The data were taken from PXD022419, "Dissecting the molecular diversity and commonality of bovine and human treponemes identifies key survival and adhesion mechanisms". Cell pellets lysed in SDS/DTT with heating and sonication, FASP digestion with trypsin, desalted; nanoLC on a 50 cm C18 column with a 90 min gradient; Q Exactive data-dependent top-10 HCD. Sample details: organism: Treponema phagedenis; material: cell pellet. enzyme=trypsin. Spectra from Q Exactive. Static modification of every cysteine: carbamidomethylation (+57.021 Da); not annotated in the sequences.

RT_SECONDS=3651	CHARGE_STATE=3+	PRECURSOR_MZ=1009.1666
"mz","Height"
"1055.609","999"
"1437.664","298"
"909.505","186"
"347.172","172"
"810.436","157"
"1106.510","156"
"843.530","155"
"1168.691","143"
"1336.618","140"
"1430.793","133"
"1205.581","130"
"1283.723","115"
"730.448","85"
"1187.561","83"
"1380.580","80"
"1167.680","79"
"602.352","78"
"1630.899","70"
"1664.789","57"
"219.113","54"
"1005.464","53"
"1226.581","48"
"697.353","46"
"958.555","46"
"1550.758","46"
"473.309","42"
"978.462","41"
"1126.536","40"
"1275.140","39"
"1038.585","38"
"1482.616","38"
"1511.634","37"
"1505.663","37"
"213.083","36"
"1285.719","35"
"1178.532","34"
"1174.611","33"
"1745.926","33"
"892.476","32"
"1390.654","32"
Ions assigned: 219.11 is b2; 347.17 is b3; 473.31 is y4; 602.35 is y5; 697.35 is int(PDIKEN); 730.45 is y6; 843.53 is y7; 958.56 is y8; 1038.59 is y9-NH3; 1055.61 is y9; 1168.69 is y10; 1283.72 is y11; 1390.65 is b24 2+; 1430.79 is y12; 1482.62 is b13; 1630.90 is y14; 1745.93 is y15
Best match: FAQMSDTQENKDSIFDIPDIKENLVK
Estimated confidence: firm
Calculated monoisotopic mass: 3024.4750 Da; Matched intensity: 55%; Backbone bonds with an ion: 15 of 25; From protein: Lipoprotein (FUT82_06000, A0A0B7GR82); Protein positions: 54-79; Precursor neutral mass: 3024.478 Da
Likely also present: IAGLNITMVTSAQTDQEAR, 2+, precursor 1010.01. Ions: 1005.46 is y9; 1106.51 is y10; 1205.58 is y11; 1336.62 is y12; 1437.66 is y13; 1550.76 is y14; 1664.79 is y15